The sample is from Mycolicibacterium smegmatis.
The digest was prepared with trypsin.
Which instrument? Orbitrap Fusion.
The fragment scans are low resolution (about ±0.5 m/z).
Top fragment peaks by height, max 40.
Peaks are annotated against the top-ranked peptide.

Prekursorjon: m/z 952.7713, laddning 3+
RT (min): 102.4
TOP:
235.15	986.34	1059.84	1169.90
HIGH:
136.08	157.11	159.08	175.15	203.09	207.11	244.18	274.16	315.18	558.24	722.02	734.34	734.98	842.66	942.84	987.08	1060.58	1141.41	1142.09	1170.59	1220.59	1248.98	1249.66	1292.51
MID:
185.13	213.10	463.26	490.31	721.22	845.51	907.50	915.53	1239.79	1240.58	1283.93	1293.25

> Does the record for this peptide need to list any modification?
No, there is none to report.

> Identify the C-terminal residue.
Arginine (R)

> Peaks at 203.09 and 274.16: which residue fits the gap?
The residue matching the gap of 71.07 is alanine (A), residue mass 71.04.

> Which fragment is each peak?
immonium Y = 136.08; y1-H2O+ = 157.11; y1+ = 175.15; b2-H2O+ = 185.13; b2+ = 203.09; b3+ = 274.16; y4+ = 490.31; b7-H2O+ = 558.24; b8-H2O+ = 721.22; y12++ = 734.34; y14++ = 842.66; y7+ = 845.51; y16++ = 942.84; y17++ = 986.34; y18++ = 1059.84; y19++ = 1141.41; y20++ = 1169.90; y22-H2O++ = 1239.79; y22++ = 1248.98; y23++ = 1292.51

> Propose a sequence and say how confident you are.
SDASGTGYFSAETDSYRTDLLELAMR
P(correct): 99%